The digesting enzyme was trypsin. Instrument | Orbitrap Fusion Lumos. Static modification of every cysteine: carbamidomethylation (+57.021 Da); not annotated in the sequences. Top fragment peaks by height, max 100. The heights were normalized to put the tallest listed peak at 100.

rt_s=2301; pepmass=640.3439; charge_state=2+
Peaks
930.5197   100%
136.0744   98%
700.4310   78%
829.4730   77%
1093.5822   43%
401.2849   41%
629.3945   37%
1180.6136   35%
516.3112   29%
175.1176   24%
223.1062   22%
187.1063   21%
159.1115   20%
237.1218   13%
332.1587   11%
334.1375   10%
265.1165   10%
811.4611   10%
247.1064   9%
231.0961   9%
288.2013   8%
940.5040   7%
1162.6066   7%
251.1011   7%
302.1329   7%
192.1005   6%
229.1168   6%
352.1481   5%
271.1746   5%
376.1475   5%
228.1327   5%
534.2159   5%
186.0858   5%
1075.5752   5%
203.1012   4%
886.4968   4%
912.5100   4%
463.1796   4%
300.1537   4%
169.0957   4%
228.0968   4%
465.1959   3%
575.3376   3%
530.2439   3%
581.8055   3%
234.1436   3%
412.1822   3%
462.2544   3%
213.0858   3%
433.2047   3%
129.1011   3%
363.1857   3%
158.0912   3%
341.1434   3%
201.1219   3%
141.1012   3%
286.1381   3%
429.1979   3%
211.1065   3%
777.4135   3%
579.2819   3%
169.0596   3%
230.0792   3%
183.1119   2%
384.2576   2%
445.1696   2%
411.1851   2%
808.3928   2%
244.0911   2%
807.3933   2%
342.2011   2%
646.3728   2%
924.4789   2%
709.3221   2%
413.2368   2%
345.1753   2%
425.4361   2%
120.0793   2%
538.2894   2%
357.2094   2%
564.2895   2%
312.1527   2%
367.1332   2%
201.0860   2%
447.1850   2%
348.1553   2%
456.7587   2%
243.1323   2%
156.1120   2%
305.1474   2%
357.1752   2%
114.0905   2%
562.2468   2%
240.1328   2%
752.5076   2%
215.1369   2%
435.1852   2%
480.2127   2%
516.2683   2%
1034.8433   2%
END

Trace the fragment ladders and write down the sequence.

Given a precursor m/z of 640.3439 and a charge of 2+, the neutral mass equals 1278.673 Da.

Here is the y series, read from the C-terminus and starting from water plus a proton (19.018):
y1 175.1176: +156.0998 = R
y2 288.2013: +113.0837 = L/I
y3 401.2849: +113.0836 = L/I
y4 516.3112: +115.0263 = D
y5 629.3945: +113.0833 = L/I
y6 700.4310: +71.0365 = A
y7 829.4730: +129.0420 = E
y8 930.5197: +101.0467 = T
y9 1093.5822: +163.0625 = Y
y10 1180.6136: +87.0314 = S
From the last y ion to the whole peptide (MH+): 99.07 = V

Match: VSYTEAIDILR, calculated mass 1278.682 Da. The masses do not tell L from I, so that choice is not read from the ladders.

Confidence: very strong
Labelled peaks: [(175.1176, "y1 +R"), (288.2013, "y2 +L"), (401.2849, "y3 +I"), (516.3112, "y4 +D"), (629.3945, "y5 +I"), (700.4310, "y6 +A"), (829.4730, "y7 +E"), (930.5197, "y8 +T"), (1093.5822, "y9 +Y"), (1180.6136, "y10 +S"), (187.1063, "b2 +VS"), (158.0912, "y1-NH3"), (271.1746, "y2-NH3"), (384.2576, "y3-NH3"), (811.4611, "y7-H2O"), (912.5100, "y8-H2O"), (456.7587, "y8-H2O++"), (1075.5752, "y9-H2O"), (538.2894, "y9-H2O++"), (1162.6066, "y10-H2O"), (581.8055, "y10-H2O++"), (169.0957, "b2-H2O"), (332.1587, "b3-H2O"), (433.2047, "b4-H2O"), (562.2468, "b5-H2O"), (159.1115, "a2"), (201.0860, "internal EA"), (201.1219, "internal ID-CO"), (203.1012, "internal TE-CO"), (213.0858, "internal TE-H2O"), (223.1062, "internal SY-CO"), (229.1168, "internal ID"), (231.0961, "internal TE"), (237.1218, "internal YT-CO"), (247.1064, "internal YT-H2O"), (251.1011, "internal SY"), (265.1165, "internal YT"), (300.1537, "internal AID"), (302.1329, "internal TEA"), (334.1375, "internal SYT-H2O"), (342.2011, "internal IDI"), (352.1481, "internal SYT"), (413.2368, "internal AIDI"), (429.1979, "internal EAID"), (465.1959, "internal YTEA"), (136.0744, "immonium Y")]
Looks chimeric with: INEFMALVESK, charge 2, m/z 640.83; its peaks: b2 228.1327, y2 234.1436, b3 357.1752, y3 363.1857, y4 462.2544, y5 575.3376, y6 646.3728, y7 777.4135, y8 924.4789